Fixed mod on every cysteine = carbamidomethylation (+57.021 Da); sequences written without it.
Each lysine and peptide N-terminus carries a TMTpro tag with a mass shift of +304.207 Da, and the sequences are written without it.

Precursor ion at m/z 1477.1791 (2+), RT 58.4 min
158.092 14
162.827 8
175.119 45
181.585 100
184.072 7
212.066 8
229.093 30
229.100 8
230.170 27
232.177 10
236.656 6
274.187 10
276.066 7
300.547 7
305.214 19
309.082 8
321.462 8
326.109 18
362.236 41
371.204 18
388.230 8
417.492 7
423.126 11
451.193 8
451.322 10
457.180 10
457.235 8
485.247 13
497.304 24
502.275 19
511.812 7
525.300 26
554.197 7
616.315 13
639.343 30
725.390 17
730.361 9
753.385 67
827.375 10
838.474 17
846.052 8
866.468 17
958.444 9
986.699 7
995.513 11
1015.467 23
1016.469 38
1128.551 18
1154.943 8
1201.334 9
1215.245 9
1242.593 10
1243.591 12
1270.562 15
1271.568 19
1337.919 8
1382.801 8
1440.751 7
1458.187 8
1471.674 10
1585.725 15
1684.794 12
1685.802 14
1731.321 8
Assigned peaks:
- y1 +R, 175.119
- y2 +V, 274.187
- y3 +N, 388.230
- y4 +N, 502.275
- y5 +N, 616.315
- y6 +N, 730.361
- y8 +NN, 958.444
- y9 +G, 1015.467
- y10 +L, 1128.551
- y11 +N, 1242.593
- b1 +G, 362.236
- b2 +Y, 525.300
- b3 +N, 639.343
- b4 +N, 753.385
- b5 +I, 866.468
- b6 +E, 995.513
- b8 +CD, 1270.562
- y1-NH3, 158.092
- y3-NH3, 371.204
- y4-NH3, 485.247
- y7-NH3, 827.375
- a2, 497.304
- a4, 725.390
- a5, 838.474
- internal-NN, 229.093
- internal-CD, 276.066
- internal-NNNN, 457.180
- whole tag, 305.214
- y11 M+1, 1243.591
- b8 M+1, 1271.568
Best candidate: GYNNIECDVNNNNLGNNNNNNVR (prob. 99%)
Mods: only the fixed ones
Calculated monoisotopic mass: 2952.3453 Da
Precursor error: -0.6 ppm
Share of listed intensity explained: 57%
Bond coverage: 17 of 22
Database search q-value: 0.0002
Source protein: AP-3 complex subunit beta, putative (PF3D7_0613500, C6KSX7)
Residues: 396-418
Neutral mass: 2952.344 Da
Order not shown by the fragments: C7-D8, V9-N12

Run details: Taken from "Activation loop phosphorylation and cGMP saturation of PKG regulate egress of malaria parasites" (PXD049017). The sample analysed here came from Plasmodium falciparum 3D7. Sample conditions: strain: 3D7; material: schizonts; treatment: compound 2 for 2 h then washout for 15 min; extract: phosphopeptides (SMOAC TiO2 and Fe-NTA), high pH reversed-phase fraction; tmt mix: PKG-GFP control, pkg T695A and pkg T695E lines (rapamycin treated), 3 biological x 2 technical replicates; fraction: 4. Digestion enzyme: trypsin. Fragmentation was carried out by HCD, with Orbitrap Eclipse as the instrument.